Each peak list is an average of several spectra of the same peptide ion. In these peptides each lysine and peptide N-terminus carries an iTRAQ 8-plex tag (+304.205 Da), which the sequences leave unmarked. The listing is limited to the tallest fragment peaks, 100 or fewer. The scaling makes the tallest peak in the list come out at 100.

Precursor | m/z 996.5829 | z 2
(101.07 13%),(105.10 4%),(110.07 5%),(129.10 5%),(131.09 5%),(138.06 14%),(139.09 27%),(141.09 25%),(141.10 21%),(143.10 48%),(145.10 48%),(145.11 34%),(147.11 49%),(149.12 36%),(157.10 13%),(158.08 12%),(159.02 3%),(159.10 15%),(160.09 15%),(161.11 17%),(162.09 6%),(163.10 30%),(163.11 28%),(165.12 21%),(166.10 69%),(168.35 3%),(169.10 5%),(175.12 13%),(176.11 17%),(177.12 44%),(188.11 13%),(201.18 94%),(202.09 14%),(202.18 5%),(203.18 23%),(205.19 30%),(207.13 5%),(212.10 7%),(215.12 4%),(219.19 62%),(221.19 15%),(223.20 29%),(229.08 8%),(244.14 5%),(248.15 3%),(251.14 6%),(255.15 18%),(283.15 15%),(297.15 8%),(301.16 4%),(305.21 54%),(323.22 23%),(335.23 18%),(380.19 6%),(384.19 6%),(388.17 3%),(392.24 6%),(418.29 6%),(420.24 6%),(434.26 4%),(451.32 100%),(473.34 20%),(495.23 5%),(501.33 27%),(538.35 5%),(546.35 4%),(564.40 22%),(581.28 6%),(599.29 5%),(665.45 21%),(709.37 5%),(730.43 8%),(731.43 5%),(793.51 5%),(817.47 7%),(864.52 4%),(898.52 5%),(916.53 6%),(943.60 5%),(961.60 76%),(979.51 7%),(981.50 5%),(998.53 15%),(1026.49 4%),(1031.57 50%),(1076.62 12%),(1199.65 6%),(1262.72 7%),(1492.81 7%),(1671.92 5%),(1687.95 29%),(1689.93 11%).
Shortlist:
- PVTQSVDPAQTLK, very strong, 99%
Molecular formula: C74[13C]14H150N22[15N]2O27
Explained intensity: 28%
Backbone bonds with an ion: 10 of 12
From protein: Orotidine 5'-phosphate decarboxylase (pyrF, P08244)
Species: Escherichia coli
Interpreted peaks: 101.07 = immonium Q, 297.15 = internal-PAQ, 305.21 = whole tag, 451.32 = y1, 473.34 = a2, 501.33 = b2, 564.40 = y2, 665.45 = y3, 730.43 = b4, 731.43 = b4 iso1, 793.51 = y4, 817.47 = b5, 864.52 = y5, 898.52 = b6-H2O, 916.53 = b6, 943.60 = y6-H2O, 961.60 = y6, 1031.57 = b7, 1076.62 = y7, 1199.65 = b9, 1262.72 = y9

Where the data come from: Sample origin: Escherichia coli. MS/MS fragmentation: HCD.